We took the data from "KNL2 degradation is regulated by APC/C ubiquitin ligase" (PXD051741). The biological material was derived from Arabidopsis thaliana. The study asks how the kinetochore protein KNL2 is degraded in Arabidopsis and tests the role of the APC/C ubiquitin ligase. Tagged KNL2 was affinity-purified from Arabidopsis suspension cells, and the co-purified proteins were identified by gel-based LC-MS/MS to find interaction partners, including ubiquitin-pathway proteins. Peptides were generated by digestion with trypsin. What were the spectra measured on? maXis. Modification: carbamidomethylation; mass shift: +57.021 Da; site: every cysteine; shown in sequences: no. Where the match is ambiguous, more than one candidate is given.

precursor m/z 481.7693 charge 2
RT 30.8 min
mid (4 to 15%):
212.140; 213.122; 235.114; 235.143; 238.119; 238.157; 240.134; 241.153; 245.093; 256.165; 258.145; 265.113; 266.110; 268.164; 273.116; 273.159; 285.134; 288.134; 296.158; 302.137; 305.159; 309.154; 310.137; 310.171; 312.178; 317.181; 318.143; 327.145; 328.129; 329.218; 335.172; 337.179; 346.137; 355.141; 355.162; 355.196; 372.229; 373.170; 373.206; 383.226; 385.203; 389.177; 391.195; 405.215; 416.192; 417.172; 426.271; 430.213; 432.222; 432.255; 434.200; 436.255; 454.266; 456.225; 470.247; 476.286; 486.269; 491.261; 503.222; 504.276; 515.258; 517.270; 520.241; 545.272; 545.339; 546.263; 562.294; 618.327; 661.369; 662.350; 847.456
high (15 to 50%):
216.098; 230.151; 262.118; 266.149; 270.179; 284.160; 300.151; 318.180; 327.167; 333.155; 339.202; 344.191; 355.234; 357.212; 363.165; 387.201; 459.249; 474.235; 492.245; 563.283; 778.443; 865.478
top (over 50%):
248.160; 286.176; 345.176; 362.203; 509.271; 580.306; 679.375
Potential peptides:
- PSVVAFNTK	99%
Elemental formula: C44H71N11O13 | Calculated mass: 961.5233 Da | Matched intensity: 67% | Observed mass: 961.524 Da | Peptide ends: one end was not made by the enzyme
Peak identities: y2 at 248.160; y3 at 362.203; y4 at 509.271; y5 at 580.306; y6 at 679.375; y7 at 778.443; y8 at 865.478; b3 at 284.160; b4 at 383.226; b5 at 454.266; y2-18 at 230.151; y3-18 at 344.191; y3-17 at 345.176; y4-18 at 491.261; y4-17 at 492.245; y5-18 at 562.294; y5-17 at 563.283; y6-18 at 661.369; y6-17 at 662.350; y8-18 at 847.456; b3-18 at 266.149; b5-18 at 436.255; a3 at 256.165; a4 at 355.234; a5 at 426.271; int. NT at 216.098; int. FN at 262.118; int. SVV-18 at 268.164; int. VVA at 270.179; int. SVV at 286.176; int. VAF at 318.180; int. AFN at 333.155; int. SVVA at 357.212; int. FNT at 363.165; int. VAFN at 432.222; int. AFNT at 434.200